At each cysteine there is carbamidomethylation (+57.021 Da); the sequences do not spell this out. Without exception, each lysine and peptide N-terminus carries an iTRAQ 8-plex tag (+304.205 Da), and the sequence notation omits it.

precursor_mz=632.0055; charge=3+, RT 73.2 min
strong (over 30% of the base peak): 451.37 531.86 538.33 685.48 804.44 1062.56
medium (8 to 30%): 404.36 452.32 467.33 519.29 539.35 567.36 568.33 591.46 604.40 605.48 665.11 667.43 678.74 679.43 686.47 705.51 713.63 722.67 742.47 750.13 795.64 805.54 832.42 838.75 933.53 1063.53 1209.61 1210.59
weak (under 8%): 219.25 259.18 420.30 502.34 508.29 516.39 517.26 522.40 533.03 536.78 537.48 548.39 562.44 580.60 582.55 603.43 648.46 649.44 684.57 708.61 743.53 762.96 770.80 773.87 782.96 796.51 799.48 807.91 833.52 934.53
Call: VDEGVEEFFSK
Conf.: high
Chemical formula: C72[13C]14H132N18[15N]2O27 | Calculated monoisotopic mass: 1892.9981 Da | Intensity explained: 70% | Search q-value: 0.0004 | Measured neutral mass: 1892.995 Da | Order taken from the database: none
Annotation:
451.37	y1
538.33	y2
685.48	y3
832.42	y4
404.36	b1
519.29	b2
648.46	b3
705.51	b4
804.44	b5
933.53	b6
467.33	b6 2+
1062.56	b7
531.86	b7 2+
1209.61	b8
605.48	b8 2+
678.74	b9 2+
722.67	b10 2+
667.43	y3-H2O
536.78	y6-H2O 2+
713.63	b10-H2O 2+
452.32	y1 13C
539.35	y2 13C
686.47	y3 13C
805.54	b5 13C
833.52	y4 13C
934.53	b6 13C
1063.53	b7 13C
1210.59	b8 13C

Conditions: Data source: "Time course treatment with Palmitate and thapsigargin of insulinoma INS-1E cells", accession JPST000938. The sample analysed here came from Rattus rattus. The sample: material: INS-1E insulinoma cells; strain: INS-1E. Cleaved with trypsin. Fragmentation was carried out by CID, with LTQ Orbitrap Velos as the instrument. The fragment scans are low resolution (about ±0.5 m/z).